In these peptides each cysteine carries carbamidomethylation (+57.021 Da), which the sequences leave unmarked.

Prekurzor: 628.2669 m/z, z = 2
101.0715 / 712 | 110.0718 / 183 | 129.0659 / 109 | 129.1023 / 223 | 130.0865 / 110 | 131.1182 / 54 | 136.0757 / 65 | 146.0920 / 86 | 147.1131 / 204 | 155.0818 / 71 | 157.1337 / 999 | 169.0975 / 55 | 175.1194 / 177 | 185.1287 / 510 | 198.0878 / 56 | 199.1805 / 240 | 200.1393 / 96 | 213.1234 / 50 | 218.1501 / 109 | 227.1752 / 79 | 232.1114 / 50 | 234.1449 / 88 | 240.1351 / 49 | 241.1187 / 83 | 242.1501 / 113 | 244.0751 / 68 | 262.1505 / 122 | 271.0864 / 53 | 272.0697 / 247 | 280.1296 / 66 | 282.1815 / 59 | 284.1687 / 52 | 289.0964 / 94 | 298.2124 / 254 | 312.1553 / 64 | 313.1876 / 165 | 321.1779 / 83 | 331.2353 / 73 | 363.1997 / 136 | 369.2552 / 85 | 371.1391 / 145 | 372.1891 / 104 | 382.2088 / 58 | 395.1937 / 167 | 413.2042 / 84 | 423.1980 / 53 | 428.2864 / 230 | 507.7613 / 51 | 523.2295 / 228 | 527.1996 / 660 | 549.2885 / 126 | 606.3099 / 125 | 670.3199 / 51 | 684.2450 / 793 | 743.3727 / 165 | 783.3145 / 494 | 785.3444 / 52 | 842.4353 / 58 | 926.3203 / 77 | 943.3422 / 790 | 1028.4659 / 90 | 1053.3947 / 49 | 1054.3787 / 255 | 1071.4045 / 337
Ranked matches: none found
Observed mass: 1254.519 Da

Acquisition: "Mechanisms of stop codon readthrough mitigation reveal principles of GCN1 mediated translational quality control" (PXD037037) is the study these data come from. The study covers Caenorhabditis elegans and Homo sapiens. The digesting enzyme was trypsin. Acquired on Q Exactive HF with HCD.